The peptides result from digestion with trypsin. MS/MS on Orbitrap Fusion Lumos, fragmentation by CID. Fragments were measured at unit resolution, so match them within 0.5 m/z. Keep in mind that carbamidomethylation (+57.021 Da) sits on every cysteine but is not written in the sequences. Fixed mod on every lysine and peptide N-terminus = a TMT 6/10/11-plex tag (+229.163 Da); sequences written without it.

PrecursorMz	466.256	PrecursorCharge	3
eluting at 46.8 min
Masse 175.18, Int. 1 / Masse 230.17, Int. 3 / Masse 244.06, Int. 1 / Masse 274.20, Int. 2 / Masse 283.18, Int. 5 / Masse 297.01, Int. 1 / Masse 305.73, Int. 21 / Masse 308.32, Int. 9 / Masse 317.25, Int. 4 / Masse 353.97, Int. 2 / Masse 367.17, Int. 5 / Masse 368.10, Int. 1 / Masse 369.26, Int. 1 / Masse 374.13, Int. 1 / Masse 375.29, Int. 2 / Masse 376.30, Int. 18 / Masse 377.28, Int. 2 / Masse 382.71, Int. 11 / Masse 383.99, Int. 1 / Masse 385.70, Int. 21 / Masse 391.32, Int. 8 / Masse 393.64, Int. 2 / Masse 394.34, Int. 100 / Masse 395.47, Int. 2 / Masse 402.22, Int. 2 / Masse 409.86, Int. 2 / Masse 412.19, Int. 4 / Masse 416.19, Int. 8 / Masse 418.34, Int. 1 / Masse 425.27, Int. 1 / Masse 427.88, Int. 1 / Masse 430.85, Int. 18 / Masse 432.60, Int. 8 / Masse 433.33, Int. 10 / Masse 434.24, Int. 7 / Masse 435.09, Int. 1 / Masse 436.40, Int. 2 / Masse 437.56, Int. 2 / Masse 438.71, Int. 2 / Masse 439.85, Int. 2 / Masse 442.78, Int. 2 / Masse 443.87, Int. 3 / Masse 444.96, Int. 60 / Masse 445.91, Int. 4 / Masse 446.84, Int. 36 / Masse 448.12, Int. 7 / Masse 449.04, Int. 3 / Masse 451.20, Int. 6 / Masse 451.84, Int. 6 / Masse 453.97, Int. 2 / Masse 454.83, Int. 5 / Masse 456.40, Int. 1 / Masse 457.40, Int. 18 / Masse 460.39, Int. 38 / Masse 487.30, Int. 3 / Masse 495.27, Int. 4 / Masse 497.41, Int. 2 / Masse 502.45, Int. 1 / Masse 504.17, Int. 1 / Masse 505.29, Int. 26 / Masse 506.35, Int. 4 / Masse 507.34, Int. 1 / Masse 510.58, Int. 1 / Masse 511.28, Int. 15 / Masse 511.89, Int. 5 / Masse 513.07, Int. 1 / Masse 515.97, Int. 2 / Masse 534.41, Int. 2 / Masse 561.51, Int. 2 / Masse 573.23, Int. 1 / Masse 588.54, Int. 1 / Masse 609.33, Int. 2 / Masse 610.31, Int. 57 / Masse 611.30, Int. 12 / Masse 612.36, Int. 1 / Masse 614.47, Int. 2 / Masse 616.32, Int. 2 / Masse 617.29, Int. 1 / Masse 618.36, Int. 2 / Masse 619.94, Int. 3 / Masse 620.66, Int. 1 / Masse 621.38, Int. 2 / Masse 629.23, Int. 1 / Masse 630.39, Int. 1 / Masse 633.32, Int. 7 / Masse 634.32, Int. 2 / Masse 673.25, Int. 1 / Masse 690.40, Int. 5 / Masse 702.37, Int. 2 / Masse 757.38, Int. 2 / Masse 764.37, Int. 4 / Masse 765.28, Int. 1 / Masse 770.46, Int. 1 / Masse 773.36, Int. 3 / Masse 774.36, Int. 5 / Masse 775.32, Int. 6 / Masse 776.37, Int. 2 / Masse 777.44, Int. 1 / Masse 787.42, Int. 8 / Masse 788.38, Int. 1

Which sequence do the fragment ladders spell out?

Precursor record: m/z 466.256 | charge 3+ | neutral mass 1395.746 Da.

y-ion series, C-terminus onward, starting at 19.018 (water plus a proton):
y1 376.30: +357.28 = K(+229.16)
y2 505.29: +128.99 = E
y3 633.32: +128.03 = Q
y4 690.40: +57.08 = G
y5 787.42: +97.02 = P
Mass difference, last y ion to MH+: 609.33 = a gap, left open

b ions: N-terminus first, starting mass one proton (1.007):
b1 367.17: +366.16 = H with the terminal +229.16
b2 495.27: +128.10 = Q
b3 610.31: +115.04 = D
b5 764.37: +154.06 = a gap that fits G + P (order open)
Remainder from the last b ion to MH+ minus water: 614.37 = a gap, left open

The assignment is HQDPGQEK, and calculation gives its mass as 1395.751 Da.

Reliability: 99%
Peak labels:
* 376.30 = y1
* 505.29 = y2
* 633.32 = y3
* 690.40 = y4
* 787.42 = y5
* 394.34 = y5(2+)
* 451.84 = y6(2+)
* 367.17 = b1
* 495.27 = b2
* 610.31 = b3
* 305.73 = b3(2+)
* 764.37 = b5
* 382.71 = b5(2+)
* 446.84 = b6(2+)
* 511.28 = b7(2+)
* 487.30 = y2-H2O
* 385.70 = y5-NH3(2+) or y5-H2O(2+)
* 460.39 = p-H2O(3+)
* 368.10 = b1 13C
* 377.28 = y1 13C
* 506.35 = y2 13C
* 611.30 = b3 13C
* 634.32 = y3 13C
* 765.28 = b5 13C
* 788.38 = y5 13C